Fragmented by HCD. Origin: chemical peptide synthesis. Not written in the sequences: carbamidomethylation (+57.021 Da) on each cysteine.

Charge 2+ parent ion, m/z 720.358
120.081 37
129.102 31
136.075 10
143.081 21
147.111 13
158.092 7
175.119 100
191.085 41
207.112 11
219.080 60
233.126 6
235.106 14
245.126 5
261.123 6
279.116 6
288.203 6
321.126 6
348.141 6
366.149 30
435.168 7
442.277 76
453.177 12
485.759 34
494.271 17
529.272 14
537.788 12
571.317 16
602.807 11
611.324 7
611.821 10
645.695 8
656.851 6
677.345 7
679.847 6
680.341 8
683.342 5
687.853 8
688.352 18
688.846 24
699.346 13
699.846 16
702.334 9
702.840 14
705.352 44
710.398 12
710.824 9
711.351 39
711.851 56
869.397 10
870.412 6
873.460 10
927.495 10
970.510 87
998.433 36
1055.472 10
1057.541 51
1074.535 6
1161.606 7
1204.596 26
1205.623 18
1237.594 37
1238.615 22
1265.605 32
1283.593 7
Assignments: 120.081 (immonium F) | 136.075 (immonium Y) | 158.092 (y(1)-NH3) | 175.119 (y(1)) | 191.085 (a(2)) | 207.112 (int(FS-CO)) | 219.080 (b(2)) | 233.126 (int(PY-CO)) | 235.106 (int(FS)) | 261.123 (int(PY)) | 279.116 (int(MF)) | 288.203 (y(2)) | 348.141 (b(3)-H2O) | 366.149 (b(3)) | 435.168 (b(4)-H2O) | 442.277 (y(4)) | 453.177 (b(4)) | 485.759 (y(8)-NH3++) | 494.271 (y(8)++) | 529.272 (y(9)-NH3++) | 537.788 (y(9)++) | 571.317 (y(5)) | 602.807 (y(10)-NH3++) | 611.324 (y(10)++) | 611.821 (y(10)++ M+1) | 710.398 (y(6)-NH3) | 711.351 (parent-H2O++) | 711.851 (parent-NH3++) | 869.397 (b(7)) | 873.460 (y(7)-NH3) | 970.510 (y(8)-NH3) | 998.433 (b(8)) | 1055.472 (b(9)) | 1057.541 (y(9)-NH3) | 1204.596 (y(10)-NH3) | 1265.605 (b(11))
Likeliest peptide: SMFSPYREGPIR (prob. 99%)
Modified residues: none
Molecular formula: C64H98N18O18S
Monoisotopic mass: 1438.7027 Da
Bonds covered: 8 of 11
Measured neutral mass: 1438.701 Da